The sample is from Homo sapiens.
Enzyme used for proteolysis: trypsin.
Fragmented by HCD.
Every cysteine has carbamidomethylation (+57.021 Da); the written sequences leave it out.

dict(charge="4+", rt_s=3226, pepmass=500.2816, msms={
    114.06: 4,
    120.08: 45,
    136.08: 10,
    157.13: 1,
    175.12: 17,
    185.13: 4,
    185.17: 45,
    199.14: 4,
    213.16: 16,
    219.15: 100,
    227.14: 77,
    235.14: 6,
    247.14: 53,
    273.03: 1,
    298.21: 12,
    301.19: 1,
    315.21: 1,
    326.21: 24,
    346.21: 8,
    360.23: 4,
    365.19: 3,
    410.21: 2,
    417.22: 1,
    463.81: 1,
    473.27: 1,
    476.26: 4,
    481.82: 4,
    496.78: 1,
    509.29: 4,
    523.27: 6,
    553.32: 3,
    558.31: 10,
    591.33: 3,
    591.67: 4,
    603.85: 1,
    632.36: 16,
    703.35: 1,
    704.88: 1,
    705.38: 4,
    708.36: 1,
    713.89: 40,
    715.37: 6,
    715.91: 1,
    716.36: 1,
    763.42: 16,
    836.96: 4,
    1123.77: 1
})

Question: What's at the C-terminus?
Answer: R = arginine.

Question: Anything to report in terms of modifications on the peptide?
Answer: Yes. Modification list: acetylation on the N-terminus.

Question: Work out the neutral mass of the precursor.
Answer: A neutral mass of 1997.097 Da follows from (m/z − 1.00728) × 4.

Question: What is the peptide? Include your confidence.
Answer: [Acetyl]-ALVFVYGTLKRGQPNHR
Confidence: 99%
Not ruled out: none found

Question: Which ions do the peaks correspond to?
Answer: 114.06 -> b1 | 120.08 -> F immonium | 136.08 -> Y immonium | 175.12 -> y1 | 185.17 -> LV-CO internal | 199.14 -> a2 | 213.16 -> LV internal | 219.15 -> VF-CO internal | 227.14 -> b2 | 247.14 -> VF internal | 298.21 -> a3 | 326.21 -> b3 | 346.21 -> VFV internal | 360.23 -> LVF internal | 410.21 -> FVY internal | 473.27 -> b4 | 476.26 -> y12 3+ | 496.78 -> y8 2+ | 509.29 -> y13 3+ | 523.27 -> y4 | 553.32 -> y9 2+ | 558.31 -> y14 3+ | 591.33 -> y15 3+ | 591.67 -> y15 3+ M+1 | 603.85 -> y10 2+ | 632.36 -> y11 2+ | 704.88 -> y12-H2O 2+ | 705.38 -> y12-NH3 2+ | 708.36 -> y6 | 713.89 -> y12 2+ | 763.42 -> y13 2+ | 836.96 -> y14 2+

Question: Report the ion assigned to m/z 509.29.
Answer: For m/z 509.29, the assignment is y13 3+: the last 13 residues (VYGTLKRGQPNHR), charge 3+.

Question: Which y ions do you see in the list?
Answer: y1, y4, y6, y8, y9, y10, y11, y12, y13, y14 and y15.

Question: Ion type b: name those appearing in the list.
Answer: b1, b2, b3 and b4.